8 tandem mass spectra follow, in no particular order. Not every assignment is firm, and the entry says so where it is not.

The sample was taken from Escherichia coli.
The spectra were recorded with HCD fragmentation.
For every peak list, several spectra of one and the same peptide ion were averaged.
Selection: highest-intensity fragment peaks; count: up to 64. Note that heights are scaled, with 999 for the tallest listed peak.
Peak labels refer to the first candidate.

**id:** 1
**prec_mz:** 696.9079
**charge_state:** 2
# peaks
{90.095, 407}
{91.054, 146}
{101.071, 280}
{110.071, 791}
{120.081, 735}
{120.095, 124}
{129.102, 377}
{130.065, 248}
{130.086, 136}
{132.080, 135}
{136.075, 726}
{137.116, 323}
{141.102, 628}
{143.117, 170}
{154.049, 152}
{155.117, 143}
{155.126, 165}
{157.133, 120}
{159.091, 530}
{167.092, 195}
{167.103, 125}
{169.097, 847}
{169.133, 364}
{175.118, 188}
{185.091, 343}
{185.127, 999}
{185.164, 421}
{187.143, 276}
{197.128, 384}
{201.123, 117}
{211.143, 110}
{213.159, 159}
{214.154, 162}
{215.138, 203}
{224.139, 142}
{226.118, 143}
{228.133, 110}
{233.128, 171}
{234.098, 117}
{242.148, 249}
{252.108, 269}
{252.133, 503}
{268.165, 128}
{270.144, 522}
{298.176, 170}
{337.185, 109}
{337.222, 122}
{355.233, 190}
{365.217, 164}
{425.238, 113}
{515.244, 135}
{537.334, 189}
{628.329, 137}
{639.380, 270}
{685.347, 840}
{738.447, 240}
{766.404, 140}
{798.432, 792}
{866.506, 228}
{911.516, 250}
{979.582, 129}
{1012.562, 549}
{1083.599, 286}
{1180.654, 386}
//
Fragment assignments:
101.071 → imm Q
185.127 → y1
185.164 → a2
213.159 → b2
252.133 → PAT-H2O internal
270.144 → PAT internal
515.244 → y4
628.329 → y5
685.347 → y6
798.432 → y7
911.516 → y8
1012.562 → y9
1083.599 → y10
1180.654 → y11
Ranking:
- VIPATILGIQSDR[Label:13C(6)15N(4)] 0.99
Explained intensity: 33%
Source protein: Glycine--tRNA ligase beta subunit (glyS, P00961)

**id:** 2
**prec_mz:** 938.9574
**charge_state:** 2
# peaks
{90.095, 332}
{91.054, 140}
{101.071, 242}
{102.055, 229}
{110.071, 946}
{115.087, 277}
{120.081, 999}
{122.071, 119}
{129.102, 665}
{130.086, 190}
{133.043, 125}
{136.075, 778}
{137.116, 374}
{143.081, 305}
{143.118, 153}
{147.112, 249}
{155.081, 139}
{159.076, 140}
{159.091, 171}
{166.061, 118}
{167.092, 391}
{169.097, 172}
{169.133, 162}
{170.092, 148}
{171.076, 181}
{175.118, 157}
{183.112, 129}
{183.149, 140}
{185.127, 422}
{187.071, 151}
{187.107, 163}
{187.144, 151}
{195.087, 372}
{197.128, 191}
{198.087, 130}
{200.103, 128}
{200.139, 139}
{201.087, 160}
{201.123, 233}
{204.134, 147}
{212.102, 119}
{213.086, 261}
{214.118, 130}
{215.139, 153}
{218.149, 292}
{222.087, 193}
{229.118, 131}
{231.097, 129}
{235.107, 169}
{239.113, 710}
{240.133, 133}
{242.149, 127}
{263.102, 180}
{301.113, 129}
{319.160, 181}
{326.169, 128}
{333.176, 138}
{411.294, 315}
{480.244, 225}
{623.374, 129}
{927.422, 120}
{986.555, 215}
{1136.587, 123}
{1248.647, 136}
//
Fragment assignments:
110.071 → imm H
120.081 → imm F
136.075 → imm Y
175.118 → y1
239.113 → b2
326.169 → PDI internal
480.244 → y8-NH3(2+)
Ranking:
- THN[Deamidated]Q[Deamidated]GVFDVYTPDILR 0.55

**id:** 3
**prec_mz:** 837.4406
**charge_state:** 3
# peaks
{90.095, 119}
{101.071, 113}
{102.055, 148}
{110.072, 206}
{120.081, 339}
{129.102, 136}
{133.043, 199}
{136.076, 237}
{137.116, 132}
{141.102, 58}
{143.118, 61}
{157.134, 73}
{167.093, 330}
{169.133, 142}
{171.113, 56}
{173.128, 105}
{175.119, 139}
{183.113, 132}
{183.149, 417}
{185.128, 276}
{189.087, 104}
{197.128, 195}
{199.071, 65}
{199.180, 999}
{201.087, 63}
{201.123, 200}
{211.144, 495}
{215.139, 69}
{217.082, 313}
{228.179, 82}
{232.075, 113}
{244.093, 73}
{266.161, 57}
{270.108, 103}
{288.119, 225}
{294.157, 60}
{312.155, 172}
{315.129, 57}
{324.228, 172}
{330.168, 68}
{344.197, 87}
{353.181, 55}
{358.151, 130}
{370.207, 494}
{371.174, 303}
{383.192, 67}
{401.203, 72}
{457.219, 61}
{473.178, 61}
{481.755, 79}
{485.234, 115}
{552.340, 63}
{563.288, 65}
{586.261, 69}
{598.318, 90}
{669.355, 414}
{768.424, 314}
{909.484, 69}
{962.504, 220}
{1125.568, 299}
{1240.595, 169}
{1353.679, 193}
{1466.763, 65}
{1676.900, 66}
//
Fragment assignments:
102.055 → imm E
110.072 → imm H
133.043 → imm C(cam)
136.076 → imm Y
143.118 → a1
171.113 → b1
Ranking:
- [Carbamidomethyl]-LLLSEAC[Carbamidomethyl]PLILDYHVALDNAR[Carbamidomethyl] 0.25
- LLLSEAC[Carbamidomethyl]PLILDYH[Carbamidomethyl]VALDNAR[Carbamidomethyl] 0.20
- AIDM[Oxidation]ARHLNATIINEGDINTRR 0.15
- LLLSEAC[Carbamidomethyl]PLILDYHVALD[Carbamidomethyl]NAR[Carbamidomethyl] 0.05

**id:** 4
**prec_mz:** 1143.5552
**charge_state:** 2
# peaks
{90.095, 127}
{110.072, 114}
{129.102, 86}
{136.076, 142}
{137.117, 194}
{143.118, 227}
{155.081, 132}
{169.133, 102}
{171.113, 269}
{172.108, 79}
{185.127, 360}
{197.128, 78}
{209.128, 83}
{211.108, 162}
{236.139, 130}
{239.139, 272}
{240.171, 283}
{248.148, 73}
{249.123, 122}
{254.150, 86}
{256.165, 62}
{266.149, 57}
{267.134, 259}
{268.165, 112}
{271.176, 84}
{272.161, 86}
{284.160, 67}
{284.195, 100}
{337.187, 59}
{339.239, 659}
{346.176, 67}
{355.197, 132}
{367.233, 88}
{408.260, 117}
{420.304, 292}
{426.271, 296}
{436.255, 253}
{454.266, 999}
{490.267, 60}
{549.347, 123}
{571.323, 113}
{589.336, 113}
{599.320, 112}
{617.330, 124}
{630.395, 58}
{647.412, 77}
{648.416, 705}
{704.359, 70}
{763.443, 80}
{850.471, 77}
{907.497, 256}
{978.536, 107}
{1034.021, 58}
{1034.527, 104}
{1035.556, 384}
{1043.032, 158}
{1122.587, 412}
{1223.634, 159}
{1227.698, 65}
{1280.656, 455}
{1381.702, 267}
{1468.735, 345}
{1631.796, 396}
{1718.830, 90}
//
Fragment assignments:
136.076 → imm Y
143.118 → a2
171.113 → b2
454.266 → b4-H2O
704.359 → b6-H2O
Ranking:
- VAM[Carbamidomethyl]LSYSTGTSGAGSDVEK[Carbamidomethyl]VR[Carbamidomethyl] 0.35
- VAM[Carbamidomethyl]LSYSTGTSGAGSD[Carbamidomethyl]VEKVR[Carbamidomethyl] 0.10
- VAM[Carbamidomethyl]LSYSTGTSGAGSDVE[Carbamidomethyl]KVR[Carbamidomethyl] 0.05
Too few site-determining ions to place the modification firmly.

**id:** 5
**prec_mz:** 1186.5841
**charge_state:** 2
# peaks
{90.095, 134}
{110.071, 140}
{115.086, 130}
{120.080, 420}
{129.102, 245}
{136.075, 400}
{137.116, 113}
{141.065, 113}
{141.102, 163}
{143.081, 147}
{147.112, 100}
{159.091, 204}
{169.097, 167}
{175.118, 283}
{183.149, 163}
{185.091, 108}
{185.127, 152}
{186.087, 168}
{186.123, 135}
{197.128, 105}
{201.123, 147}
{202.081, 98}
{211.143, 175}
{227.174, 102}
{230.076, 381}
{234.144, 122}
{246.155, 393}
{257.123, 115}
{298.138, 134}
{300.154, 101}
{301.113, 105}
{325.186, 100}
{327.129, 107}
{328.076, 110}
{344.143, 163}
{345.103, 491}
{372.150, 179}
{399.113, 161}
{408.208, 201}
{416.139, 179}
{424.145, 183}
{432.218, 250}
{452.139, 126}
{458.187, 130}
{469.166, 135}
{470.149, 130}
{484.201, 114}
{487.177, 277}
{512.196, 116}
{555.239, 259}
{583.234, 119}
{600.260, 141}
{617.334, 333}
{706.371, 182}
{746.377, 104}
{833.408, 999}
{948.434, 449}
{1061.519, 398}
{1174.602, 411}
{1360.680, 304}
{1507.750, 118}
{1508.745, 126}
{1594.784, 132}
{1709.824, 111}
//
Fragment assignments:
115.086 → a2
120.080 → imm F
143.081 → b2
159.091 → imm W
175.118 → y1
246.155 → y2
257.123 → b3
301.113 → AND internal
344.143 → DDL internal
345.103 → NDD internal
372.150 → b4
416.139 → ANDD internal
432.218 → y4
458.187 → NDDL internal
469.166 → b5-H2O
470.149 → b5-NH3
487.177 → b5
583.234 → b6-NH3
600.260 → b6
Ranking:
- AANDDLLNSFWLLDSEK[Label:13C(6)15N(2)]GEAR 0.99
Explained intensity: 31%
Source protein: Autonomous glycyl radical cofactor (grcA, P68066)

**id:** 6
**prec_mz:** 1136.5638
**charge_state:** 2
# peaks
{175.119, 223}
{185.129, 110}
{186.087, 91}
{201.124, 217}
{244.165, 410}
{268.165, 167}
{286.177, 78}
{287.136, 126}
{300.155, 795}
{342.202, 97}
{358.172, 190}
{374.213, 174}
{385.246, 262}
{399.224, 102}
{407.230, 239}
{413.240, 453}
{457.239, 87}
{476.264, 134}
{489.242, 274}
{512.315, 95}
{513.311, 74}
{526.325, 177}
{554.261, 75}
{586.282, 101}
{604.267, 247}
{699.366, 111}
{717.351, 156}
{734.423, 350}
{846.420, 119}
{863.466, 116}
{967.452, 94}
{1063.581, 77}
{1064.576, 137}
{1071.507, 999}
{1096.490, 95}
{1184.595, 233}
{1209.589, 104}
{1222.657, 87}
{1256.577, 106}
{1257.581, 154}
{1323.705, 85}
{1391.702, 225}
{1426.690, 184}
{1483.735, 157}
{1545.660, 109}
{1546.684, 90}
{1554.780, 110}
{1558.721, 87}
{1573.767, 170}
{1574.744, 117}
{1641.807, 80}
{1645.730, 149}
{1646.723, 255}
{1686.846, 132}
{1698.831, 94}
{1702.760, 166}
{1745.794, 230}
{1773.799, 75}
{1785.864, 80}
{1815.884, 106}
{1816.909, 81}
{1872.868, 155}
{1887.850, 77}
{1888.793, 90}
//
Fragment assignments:
175.119 → y1
287.136 → b3
300.155 → AVE internal
342.202 → VEL internal
358.172 → b4
374.213 → y3
413.240 → AVEL internal
457.239 → b5
489.242 → y4
586.282 → b6
604.267 → y5
699.366 → b7
717.351 → y6
1071.507 → y9
1184.595 → y10
1573.767 → y13
1574.744 → y13 13C
1686.846 → y14
1815.884 → y15
1816.909 → y15 13C
Ranking:
- TGQAVELFNQLPQELN[Deamidated]DAQR 0.99
Explained intensity: 44%
Source protein: Penicillin-binding protein activator LpoA (lpoA, P45464)

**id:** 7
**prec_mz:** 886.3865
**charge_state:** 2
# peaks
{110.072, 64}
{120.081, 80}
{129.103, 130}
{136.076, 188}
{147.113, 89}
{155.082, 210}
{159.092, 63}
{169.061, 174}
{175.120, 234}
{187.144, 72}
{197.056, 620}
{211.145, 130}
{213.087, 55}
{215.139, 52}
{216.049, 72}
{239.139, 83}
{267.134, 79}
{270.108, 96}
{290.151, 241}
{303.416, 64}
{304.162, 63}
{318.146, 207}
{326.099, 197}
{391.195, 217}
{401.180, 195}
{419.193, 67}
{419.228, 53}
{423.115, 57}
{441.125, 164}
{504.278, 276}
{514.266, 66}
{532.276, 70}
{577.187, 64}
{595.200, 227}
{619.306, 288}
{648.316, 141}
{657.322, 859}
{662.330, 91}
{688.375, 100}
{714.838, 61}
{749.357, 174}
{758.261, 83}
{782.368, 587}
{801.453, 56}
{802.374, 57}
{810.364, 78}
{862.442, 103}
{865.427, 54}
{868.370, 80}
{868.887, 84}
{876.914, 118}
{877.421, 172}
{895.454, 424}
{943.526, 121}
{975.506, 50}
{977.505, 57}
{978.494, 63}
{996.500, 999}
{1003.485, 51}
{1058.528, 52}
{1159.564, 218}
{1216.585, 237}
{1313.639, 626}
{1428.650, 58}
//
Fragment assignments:
136.076 → imm Y
155.082 → PG internal
175.120 → y1
187.144 → TL-CO internal
197.056 → b2-H2O
213.087 → DP internal
215.139 → TL internal
270.108 → DPG internal
304.162 → y2
318.146 → PGY internal
326.099 → b3-H2O
391.195 → y3
419.193 → PGYT internal
441.125 → b4-H2O
504.278 → y4
532.276 → PGYTL internal
595.200 → b6-H2O
619.306 → y5
648.316 → y11-H2O(2+)
657.322 → y11(2+)
714.838 → y12(2+)
758.261 → b7-H2O
782.368 → y6
895.454 → y7
978.494 → y8-H2O
996.500 → y8
1159.564 → y9
1216.585 → y10
1313.639 → y11
Ranking:
- [Acetyl]-DGEDPGYTLYDLSER 0.99
Explained intensity: 70%

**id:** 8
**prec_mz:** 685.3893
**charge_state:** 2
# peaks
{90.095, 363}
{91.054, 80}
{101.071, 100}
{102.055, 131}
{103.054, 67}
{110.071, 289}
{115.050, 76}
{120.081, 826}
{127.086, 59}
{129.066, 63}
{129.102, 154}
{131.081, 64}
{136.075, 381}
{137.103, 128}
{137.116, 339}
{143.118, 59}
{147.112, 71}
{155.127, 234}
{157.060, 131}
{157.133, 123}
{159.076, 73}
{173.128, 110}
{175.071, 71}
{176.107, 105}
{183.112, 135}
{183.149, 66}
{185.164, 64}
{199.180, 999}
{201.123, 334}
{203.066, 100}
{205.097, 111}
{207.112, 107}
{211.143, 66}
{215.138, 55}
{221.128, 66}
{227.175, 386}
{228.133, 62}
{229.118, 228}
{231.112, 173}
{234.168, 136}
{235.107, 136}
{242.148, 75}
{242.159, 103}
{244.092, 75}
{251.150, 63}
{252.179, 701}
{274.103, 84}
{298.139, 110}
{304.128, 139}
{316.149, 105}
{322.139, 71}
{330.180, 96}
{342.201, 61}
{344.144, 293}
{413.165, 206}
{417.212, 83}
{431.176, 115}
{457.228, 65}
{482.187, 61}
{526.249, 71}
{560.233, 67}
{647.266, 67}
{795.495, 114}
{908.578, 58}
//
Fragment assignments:
120.081 → imm F
205.097 → b2
795.495 → y7
908.578 → y8
Ranking:
- FGADALVLALDVR[Label:13C(6)15N(4)] 0.85
Explained intensity: 11%
Source protein: 1-(5-phosphoribosyl)-5-[(5-phosphoribosylamino)methylideneamino] imidazole-4-carboxamide isomerase (hisA, P10371)